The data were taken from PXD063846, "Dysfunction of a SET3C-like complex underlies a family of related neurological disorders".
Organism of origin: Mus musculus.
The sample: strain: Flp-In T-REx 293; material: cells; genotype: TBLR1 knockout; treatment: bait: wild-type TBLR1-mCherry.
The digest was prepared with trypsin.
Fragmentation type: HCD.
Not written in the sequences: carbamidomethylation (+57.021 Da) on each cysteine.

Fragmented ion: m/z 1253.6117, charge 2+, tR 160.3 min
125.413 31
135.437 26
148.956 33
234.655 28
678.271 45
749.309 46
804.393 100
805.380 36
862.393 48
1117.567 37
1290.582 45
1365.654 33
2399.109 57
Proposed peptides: {"[Acetyl]-YNTAADALAALVDAAASAPQMDVSK": "30%"}
Observed mass: 2505.209 Da
Annotated peaks:
125.413 31 n/a
135.437 26 n/a
148.956 33 n/a
234.655 28 n/a
678.271 45 b6
749.309 46 b7
804.393 100 y7
805.380 36 n/a
862.393 48 b8
1117.567 37 b11
1290.582 45 y13
1365.654 33 n/a
2399.109 57 n/a